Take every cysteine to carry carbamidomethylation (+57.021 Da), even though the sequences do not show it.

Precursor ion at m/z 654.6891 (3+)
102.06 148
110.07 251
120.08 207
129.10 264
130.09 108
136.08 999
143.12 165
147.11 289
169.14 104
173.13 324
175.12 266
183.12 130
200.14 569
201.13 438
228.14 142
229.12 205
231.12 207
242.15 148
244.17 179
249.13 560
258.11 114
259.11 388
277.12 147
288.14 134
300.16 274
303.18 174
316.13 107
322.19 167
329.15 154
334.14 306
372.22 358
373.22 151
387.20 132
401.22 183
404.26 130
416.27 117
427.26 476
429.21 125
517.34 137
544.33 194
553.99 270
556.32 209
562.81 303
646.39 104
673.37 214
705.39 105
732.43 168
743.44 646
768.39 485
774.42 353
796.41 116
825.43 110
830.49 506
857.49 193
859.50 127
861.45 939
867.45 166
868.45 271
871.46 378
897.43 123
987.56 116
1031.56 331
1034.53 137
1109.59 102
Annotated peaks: immonium E = 102.06, y1-H2O+ = 129.10, y1-NH3+ = 130.09, immonium Y = 136.08, y1+ = 147.11, b2-NH3+ = 183.12, b2+ = 200.14, internal EIG = 300.16, y7++ = 372.22, y4+ = 404.26, y5+ = 517.34, b5+ = 556.32, y6+ = 646.39, y7+ = 743.44, y8+ = 857.49, b8+ = 871.46, b9+ = 1034.53
Best candidate: KAENIVSEYANPEIGTVK - confident, 98%
Modifications: none | Calculated mass: 1961.0106 Da | Share of listed intensity explained: 31% | Backbone bonds with an ion: 10 of 17 | Source protein: LysR family transcriptional regulator (gltC, A0A1D2KXY6) | Location: 77-94 | Taxon: Brochothrix thermosphacta | Precursor neutral mass: 1961.045 Da | Stretches of unproven order: K1-A2, E3-I5, V6-E8, G15-V17
Another precursor seems to contribute: EFGLSTEQLQR, 2+, precursor 654.34. Ions: y1+ = 175.12, b2+ = 277.12, y2+ = 303.18, b3+ = 334.14, y3+ = 416.27, y4+ = 544.33, y5+ = 673.37, y6+ = 774.42, y7+ = 861.45, y9+ = 1031.56

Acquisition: Digestion was done with trypsin. Setup: Q Exactive HF-X, HCD.